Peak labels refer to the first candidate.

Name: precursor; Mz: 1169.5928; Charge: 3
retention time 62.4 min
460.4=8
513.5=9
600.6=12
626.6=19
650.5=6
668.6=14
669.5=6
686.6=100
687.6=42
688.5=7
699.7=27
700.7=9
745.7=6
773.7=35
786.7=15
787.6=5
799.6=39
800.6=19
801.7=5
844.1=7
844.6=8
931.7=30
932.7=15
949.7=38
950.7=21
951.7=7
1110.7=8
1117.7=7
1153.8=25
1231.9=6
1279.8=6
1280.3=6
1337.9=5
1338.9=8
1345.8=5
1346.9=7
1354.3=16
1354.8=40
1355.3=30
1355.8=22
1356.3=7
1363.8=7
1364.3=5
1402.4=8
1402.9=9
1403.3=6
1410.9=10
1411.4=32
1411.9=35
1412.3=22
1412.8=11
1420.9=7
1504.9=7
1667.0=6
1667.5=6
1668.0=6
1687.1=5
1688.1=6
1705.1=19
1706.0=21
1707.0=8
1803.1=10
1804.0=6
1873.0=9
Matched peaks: 460.4 is y3 | 686.6 is y5 | 799.6 is y6 | 1110.7 is y9 | 1338.9 is y11 | 1803.1 is y15 | 1279.8 is y23++ | 600.6 is b4 | 699.7 is b5 | 786.7 is b6 | 949.7 is b7 | 1231.9 is b10 | 1346.9 is b11 | 1504.9 is b13 | 1705.1 is b15 | 1354.8 is b24++ | 1411.4 is b25++ | 1667.0 is b29++ | 668.6 is y5-H2O | 1420.9 is y12-NH3 | 931.7 is b7-H2O | 1687.1 is b15-H2O | 1688.1 is b15-NH3 | 844.1 is b15-H2O++ | 1345.8 is b24-H2O++ | 1402.4 is b25-H2O++ | 687.6 is y5 iso1 | 700.7 is b5 iso1 | 787.6 is b6 iso1 | 800.6 is y6 iso1 | 932.7 is b7-H2O iso1 | 950.7 is b7 iso1 | 1706.0 is b15 iso1 | 1804.0 is y15 iso1
Peptide candidates:
1. [+229.1629]-LSAVVSYPNADSATVSYDVDLDN[-17.0265]VLPEWVR 25%

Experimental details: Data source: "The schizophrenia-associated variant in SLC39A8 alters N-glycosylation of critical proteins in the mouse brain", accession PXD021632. Digest: trypsin. Fragment spectra were generated by CID and measured on Orbitrap Fusion Lumos. Fragments were measured at unit resolution, so match them within 0.5 m/z.